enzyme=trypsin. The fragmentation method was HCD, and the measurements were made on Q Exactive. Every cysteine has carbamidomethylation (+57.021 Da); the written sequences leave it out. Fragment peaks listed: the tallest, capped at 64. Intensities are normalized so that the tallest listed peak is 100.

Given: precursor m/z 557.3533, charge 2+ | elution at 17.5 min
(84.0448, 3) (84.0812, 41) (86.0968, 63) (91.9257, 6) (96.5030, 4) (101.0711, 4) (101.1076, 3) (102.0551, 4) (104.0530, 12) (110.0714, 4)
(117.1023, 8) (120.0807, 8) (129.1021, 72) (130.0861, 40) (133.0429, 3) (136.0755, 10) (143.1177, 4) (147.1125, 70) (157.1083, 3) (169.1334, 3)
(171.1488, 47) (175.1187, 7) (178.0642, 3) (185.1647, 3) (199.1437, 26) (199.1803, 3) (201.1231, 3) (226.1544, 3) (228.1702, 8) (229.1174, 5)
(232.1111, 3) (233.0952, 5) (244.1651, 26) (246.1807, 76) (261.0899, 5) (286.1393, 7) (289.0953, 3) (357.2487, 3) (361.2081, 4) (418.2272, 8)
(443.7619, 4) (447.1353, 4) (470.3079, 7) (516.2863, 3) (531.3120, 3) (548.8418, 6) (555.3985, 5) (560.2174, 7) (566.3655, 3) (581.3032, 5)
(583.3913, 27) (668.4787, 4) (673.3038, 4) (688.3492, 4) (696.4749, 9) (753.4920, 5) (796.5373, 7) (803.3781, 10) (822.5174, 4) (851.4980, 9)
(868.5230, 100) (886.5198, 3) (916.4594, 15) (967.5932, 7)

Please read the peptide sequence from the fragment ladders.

The precursor at m/z 557.3533, charge 2+, has a neutral mass of 1112.692 Da.

The y series is read from the C-terminus and starts from water plus a proton (19.018):
y1 147.1125: +128.0947 = K
y2 246.1807: +99.0682 = V
y3 361.2081: +115.0274 = D
y4 418.2272: +57.0191 = G
y5 531.3120: +113.0848 = L/I
What is left from the last y ion to MH+: 582.39 = residues left unassigned

b-ion ladder, read starting at the N-terminus, from a single proton (1.007):
b 470.3079: +469.3006 = residues left unassigned
b 583.3913: +113.0834 = L/I
b 696.4749: +113.0836 = L/I
b 753.4920: +57.0171 = G
b 868.5230: +115.0310 = D
b 967.5932: +99.0702 = V
From the end of the b ladder to the whole peptide (MH+, less water): 128.10 = K

The steps fix <gap 469.3006>LLGDVK, where a mass stands for residues that they leave open. Any L could be I.

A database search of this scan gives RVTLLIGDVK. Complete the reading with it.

The gap of 469.3006 is RVTL, calculated 469.301.
The whole peptide comes to 1112.692 Da, against 1112.692 measured.

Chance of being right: 0.99
Peak assignments:
m/z 868.52: b8
m/z 246.18: y2
m/z 129.10: y1-H2O
m/z 147.11: y1
m/z 86.10: immonium L/I
m/z 84.08: immonium K-NH3
m/z 130.09: y1-NH3
m/z 583.39: b5
m/z 696.47: b6
m/z 851.50: b8-NH3
m/z 418.23: y4
m/z 228.17: y2-H2O
m/z 286.14: int. IGD
m/z 967.59: b9
m/z 470.31: b4
m/z 548.84: precursor-NH3 2+
m/z 555.40: a5
m/z 753.49: b7
m/z 668.48: a6
m/z 361.21: y3
m/z 201.12: int. VT
m/z 531.31: y5
m/z 566.37: b5-NH3
m/z 101.11: immonium K
Looks chimeric with: VVLDESDIPK [z=2] - b2 199.14, y2 244.17, y3 357.25, y6 688.35, y7 803.38, y8 916.46